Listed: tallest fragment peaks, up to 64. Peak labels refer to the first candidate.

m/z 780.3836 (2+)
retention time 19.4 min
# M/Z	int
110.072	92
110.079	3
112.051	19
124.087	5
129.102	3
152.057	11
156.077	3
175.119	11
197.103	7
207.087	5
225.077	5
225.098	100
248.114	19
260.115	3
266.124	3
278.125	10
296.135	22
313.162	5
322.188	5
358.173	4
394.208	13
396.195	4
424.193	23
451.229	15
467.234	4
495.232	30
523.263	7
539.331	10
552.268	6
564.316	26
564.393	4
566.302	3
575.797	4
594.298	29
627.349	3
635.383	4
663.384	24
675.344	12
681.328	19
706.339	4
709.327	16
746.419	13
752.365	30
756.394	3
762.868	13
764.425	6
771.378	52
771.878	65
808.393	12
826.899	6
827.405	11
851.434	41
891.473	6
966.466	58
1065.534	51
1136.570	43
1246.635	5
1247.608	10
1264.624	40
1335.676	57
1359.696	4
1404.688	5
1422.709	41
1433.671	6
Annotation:
H immonium	110.07
y1	175.12
a2	197.10
b2-H2O	207.09
b2	225.10
b3-H2O	278.13
b3	296.14
y2	322.19
int(SAQA)	358.17
b4	424.19
a5	467.23
b5	495.23
y4	523.26
a6	566.30
b6	594.30
y6	681.33
b7	709.33
y7	752.37
p-H2O 2+	771.38
p-NH3 2+	771.88
b8	808.39
y8	851.43
b10	966.47
y10	1065.53
y11	1136.57
y12-H2O	1246.64
y12-NH3	1247.61
y12	1264.62
y13	1335.68
y14-H2O	1404.69
y14	1422.71
Putative IDs:
- HSAQAVDVASASNFR (high, 99%)
Precursor error: +2.5 ppm | Intensity explained: 77% | Protein match: Aminopeptidase B (RNPEP, Q9H4A4) | Residues: 18-32 | Organism: Homo sapiens | Precursor neutral mass: 1558.753 Da | Order not shown by the fragments: S12-N13

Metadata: The sample material stems from Homo sapiens. Fragmentation = HCD.